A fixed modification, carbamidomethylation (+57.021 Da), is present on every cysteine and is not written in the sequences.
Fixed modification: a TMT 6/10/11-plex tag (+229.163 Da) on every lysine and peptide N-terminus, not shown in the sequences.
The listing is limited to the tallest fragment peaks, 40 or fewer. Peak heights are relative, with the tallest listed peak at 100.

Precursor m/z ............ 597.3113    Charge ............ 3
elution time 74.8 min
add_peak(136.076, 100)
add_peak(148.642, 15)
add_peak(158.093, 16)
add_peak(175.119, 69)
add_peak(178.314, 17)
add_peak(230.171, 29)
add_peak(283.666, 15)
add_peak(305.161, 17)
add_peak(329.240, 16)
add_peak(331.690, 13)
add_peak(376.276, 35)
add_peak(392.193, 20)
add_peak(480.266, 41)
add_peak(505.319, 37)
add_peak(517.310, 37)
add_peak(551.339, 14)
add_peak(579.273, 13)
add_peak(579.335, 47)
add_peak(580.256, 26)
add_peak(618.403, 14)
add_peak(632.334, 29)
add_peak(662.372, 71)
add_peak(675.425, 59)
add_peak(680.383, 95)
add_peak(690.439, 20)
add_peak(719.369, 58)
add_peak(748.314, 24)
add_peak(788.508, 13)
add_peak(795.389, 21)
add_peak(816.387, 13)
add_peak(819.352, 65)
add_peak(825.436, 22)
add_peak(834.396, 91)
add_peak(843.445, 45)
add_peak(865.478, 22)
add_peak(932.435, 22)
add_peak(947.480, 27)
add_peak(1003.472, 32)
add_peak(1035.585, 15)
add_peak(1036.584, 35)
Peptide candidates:
  SYVTYLDSDTLQR [confident, 99%]
PTMs: only the fixed ones; Elemental formula: C76[13C]4H125N18[15N]O27; Precursor error: +1.3 ppm; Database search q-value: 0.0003; Residues the ladder does not order: S1-Y2, T10-Q12
Annotation:
add_peak(136.076, 100) "immonium Y"
add_peak(148.642, 15) "unassigned"
add_peak(158.093, 16) "y_1-NH3"
add_peak(175.119, 69) "y_1"
add_peak(178.314, 17) "unassigned"
add_peak(230.171, 29) "cleaved tag"
add_peak(283.666, 15) "unassigned"
add_peak(305.161, 17) "unassigned"
add_peak(329.240, 16) "unassigned"
add_peak(331.690, 13) "unassigned"
add_peak(376.276, 35) "unassigned"
add_peak(392.193, 20) "unassigned"
add_peak(480.266, 41) "b_2"
add_peak(505.319, 37) "unassigned"
add_peak(517.310, 37) "y_4"
add_peak(551.339, 14) "a_3"
add_peak(579.273, 13) "unassigned"
add_peak(579.335, 47) "b_3"
add_peak(580.256, 26) "unassigned"
add_peak(618.403, 14) "unassigned"
add_peak(632.334, 29) "y_5"
add_peak(662.372, 71) "b_4-H2O"
add_peak(675.425, 59) "unassigned"
add_peak(680.383, 95) "b_4"
add_peak(690.439, 20) "unassigned"
add_peak(719.369, 58) "y_6"
add_peak(748.314, 24) "unassigned"
add_peak(788.508, 13) "unassigned"
add_peak(795.389, 21) "unassigned"
add_peak(816.387, 13) "y_7-H2O"
add_peak(819.352, 65) "unassigned"
add_peak(825.436, 22) "b_5-H2O"
add_peak(834.396, 91) "y_7"
add_peak(843.445, 45) "b_5"
add_peak(865.478, 22) "unassigned"
add_peak(932.435, 22) "unassigned"
add_peak(947.480, 27) "y_8"
add_peak(1003.472, 32) "unassigned"
add_peak(1035.585, 15) "unassigned"
add_peak(1036.584, 35) "unassigned"

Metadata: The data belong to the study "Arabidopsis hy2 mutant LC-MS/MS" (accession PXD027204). The sample derives from Arabidopsis thaliana. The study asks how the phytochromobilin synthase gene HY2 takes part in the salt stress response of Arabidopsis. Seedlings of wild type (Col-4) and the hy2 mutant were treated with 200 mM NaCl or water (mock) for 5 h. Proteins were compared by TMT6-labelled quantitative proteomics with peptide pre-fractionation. The proteins had been digested by trypsin. Mass spectrometer Orbitrap Fusion Lumos, fragmentation HCD.